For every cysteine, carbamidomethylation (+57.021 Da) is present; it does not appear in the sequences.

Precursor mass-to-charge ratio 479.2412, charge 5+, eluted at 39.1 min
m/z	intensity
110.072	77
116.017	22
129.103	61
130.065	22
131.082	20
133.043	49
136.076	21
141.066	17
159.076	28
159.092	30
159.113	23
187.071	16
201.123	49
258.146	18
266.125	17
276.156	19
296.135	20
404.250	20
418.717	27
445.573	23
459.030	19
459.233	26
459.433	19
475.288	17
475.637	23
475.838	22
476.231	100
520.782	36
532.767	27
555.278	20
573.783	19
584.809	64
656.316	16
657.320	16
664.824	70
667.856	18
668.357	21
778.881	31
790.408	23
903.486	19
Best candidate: TGHKPESVDLCGAHIEWAKEK - high
Monoisotopic mass: 2391.1641 Da
Explained intensity: 77%
Bond coverage: 13 of 20
Fragment matches:
110.072	77	H immonium
116.017	22	?
129.103	61	y1-H2O
130.065	22	?
131.082	20	a2
133.043	49	C(cam) immonium
136.076	21	?
141.066	17	b2-H2O
159.076	28	b2
159.092	30	W immonium
159.113	23	?
187.071	16	?
201.123	49	?
258.146	18	y2-H2O
266.125	17	int(GAH)
276.156	19	y2
296.135	20	b3
404.250	20	y3
418.717	27	b8++
445.573	23	?
459.030	19	y20^5
459.233	26	y20^5 13C
459.433	19	y20^5 13C2
475.288	17	y4
475.637	23	p-H2O^5
475.838	22	p-NH3^5
476.231	100	b9++
520.782	36	y8++
532.767	27	b10++
555.278	20	?
573.783	19	?
584.809	64	y10++
656.316	16	y11-NH3++
657.320	16	?
664.824	70	y11++
667.856	18	?
668.357	21	?
778.881	31	y13++
790.408	23	y6
903.486	19	y7

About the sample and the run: Organism(s): Homo sapiens. The sample: extract: whole proteome; method: triplex SILAC (light/medium/heavy), basic reversed-phase fractionation, Q Exactive; silac mix: light DMSO, medium lenalidomide 1 uM, heavy lenalidomide 10 uM; fraction: 01. Proteins were cut into peptides with trypsin. Acquired with HCD fragmentation.